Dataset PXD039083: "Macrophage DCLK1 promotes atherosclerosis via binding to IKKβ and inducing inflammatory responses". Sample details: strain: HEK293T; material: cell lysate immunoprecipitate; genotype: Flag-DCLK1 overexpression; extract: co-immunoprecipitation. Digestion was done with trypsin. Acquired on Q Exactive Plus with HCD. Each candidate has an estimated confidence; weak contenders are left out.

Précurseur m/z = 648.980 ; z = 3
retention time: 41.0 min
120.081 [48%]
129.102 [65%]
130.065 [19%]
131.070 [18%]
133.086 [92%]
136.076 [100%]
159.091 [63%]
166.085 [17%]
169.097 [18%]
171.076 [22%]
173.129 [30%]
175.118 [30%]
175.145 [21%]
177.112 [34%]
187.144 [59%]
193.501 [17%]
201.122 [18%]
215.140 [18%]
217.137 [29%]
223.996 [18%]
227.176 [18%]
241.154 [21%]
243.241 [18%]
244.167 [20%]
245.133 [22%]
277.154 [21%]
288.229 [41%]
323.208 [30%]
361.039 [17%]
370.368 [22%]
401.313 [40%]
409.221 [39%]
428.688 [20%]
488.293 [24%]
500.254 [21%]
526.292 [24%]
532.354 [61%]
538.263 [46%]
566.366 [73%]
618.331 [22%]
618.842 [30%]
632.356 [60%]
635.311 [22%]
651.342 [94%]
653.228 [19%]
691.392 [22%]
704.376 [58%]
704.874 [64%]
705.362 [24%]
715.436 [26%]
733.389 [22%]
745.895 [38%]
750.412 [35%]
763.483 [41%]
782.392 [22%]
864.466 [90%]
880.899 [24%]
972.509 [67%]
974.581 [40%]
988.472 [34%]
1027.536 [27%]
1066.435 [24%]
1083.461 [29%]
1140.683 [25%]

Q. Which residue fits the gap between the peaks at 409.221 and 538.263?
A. gap=129.042; residue=glutamate (E); residue mass=129.043

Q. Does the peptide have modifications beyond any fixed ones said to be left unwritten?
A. The answer is yes: oxidation on M2.

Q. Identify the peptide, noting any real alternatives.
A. VM(ox)NKDQWYNVLEFSR
Estimated probability: 99%
Other possibilities: n/a

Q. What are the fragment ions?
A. 136.076 [Imm-Y] | 651.342 [y5] | 864.466 [y7] | 159.091 [Imm-W] | 120.081 [Imm-F] | 538.263 [y4] | 409.221 [y3] | 750.412 [y6] | 175.118 [y1] | 1027.536 [y8] | 733.389 [y6-NH3]

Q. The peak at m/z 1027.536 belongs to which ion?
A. Identity of m/z 1027.536: y8 - the last 8 residues (YNVLEFSR), charge 1+.

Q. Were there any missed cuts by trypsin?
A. 1 left uncut: after K4.

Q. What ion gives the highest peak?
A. m/z 136.076 = Imm-Y; the immonium ion of tyrosine.

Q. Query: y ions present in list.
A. y1, y3, y4, y5, y6, y7 and y8.